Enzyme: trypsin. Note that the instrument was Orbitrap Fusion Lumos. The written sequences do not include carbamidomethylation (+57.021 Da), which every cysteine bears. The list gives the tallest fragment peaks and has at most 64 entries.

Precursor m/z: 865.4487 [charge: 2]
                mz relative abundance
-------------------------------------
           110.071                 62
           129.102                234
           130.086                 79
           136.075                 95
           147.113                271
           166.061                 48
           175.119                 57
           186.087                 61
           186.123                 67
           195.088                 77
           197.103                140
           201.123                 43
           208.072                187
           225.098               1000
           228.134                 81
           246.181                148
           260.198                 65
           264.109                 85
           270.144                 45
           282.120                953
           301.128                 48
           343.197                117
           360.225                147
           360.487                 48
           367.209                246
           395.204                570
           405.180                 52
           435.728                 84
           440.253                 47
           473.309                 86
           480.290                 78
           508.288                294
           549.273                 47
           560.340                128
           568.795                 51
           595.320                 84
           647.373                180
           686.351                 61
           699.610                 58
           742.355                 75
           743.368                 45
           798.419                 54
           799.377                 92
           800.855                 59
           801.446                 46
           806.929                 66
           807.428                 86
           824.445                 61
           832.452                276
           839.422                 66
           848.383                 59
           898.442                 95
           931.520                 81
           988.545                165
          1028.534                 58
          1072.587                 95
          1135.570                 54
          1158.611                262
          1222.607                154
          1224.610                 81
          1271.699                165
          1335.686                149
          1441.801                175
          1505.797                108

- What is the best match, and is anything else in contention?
  SHGILSM(+15.99)GVGQSSLNVK
Confidence in the match: 99%

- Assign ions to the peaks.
  y1 147.113
y2 246.181
y3 360.225
y4 473.309
y5 560.340
y6 647.373
y8 832.452
y9 931.520
y10 988.545
y11 1135.570
y12 1222.607
y13 1335.686
y15 1505.797
b2 225.098
b3 282.120
b4 395.204
b5 508.288
b6 595.320
b7 742.355
b8 799.377
b9 898.442
y1-H2O 129.102
y1-NH3 130.086
y3-NH3 343.197
y12-CH4SO 1158.611
y13-CH4SO 1271.699
y15-CH4SO 1441.801
b3-H2O 264.109
a2 197.103
a4 367.209
a5 480.290
internal GQ 186.087
internal HG 195.088
internal LS 201.123
internal LN 228.134
internal LSM(+15.99)G 405.180
imm H 110.071

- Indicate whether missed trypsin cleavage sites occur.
  None present.

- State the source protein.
  RNA pseudouridylate synthase BT0642 (PI172_1058, A0AAD1BJD2), residues 105 to 121; it is shared, with other genes numbering 9.

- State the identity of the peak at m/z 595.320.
  m/z 595.320 is due to b6, that is, the first 6 residues (SHGILS), charge 1+.